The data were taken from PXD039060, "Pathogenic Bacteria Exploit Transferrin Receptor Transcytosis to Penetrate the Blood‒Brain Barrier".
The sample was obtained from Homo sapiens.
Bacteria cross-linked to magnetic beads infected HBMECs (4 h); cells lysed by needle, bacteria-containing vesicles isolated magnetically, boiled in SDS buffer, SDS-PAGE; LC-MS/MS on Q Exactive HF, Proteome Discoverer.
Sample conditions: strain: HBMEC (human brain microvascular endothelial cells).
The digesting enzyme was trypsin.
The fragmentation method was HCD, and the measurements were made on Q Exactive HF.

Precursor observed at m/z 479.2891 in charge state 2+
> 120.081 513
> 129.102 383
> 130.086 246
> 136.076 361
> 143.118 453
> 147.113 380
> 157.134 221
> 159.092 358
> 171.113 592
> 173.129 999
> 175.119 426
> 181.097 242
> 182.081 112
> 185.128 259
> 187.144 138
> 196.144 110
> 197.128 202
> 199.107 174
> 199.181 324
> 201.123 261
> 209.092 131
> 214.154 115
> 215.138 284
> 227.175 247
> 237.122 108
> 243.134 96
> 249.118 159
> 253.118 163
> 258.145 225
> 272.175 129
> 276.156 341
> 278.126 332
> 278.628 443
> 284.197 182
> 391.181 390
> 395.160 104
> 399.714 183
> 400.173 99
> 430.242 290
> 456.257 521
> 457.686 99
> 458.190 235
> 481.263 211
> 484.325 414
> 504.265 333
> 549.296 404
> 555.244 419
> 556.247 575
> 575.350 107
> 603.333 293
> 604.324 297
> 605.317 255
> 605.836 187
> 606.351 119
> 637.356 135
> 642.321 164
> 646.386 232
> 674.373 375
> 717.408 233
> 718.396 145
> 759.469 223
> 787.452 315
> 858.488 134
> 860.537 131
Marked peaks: y1-H2O at 129.102; y1-NH3 at 130.086; a2 at 143.118; y1 at 147.113; b2 at 171.113; y2-H2O at 258.145; y2 at 276.156; b3 at 284.197; y3 at 391.181; y4 at 504.265; y5 at 603.333; y6 at 674.373; y7 at 787.452; y8 at 858.488
Candidate: VALAVIDEK, highly likely
Mods: none | Precursor mass error: +9.8 ppm | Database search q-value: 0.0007 | Species: Homo sapiens | Termini: one end was not made by the enzyme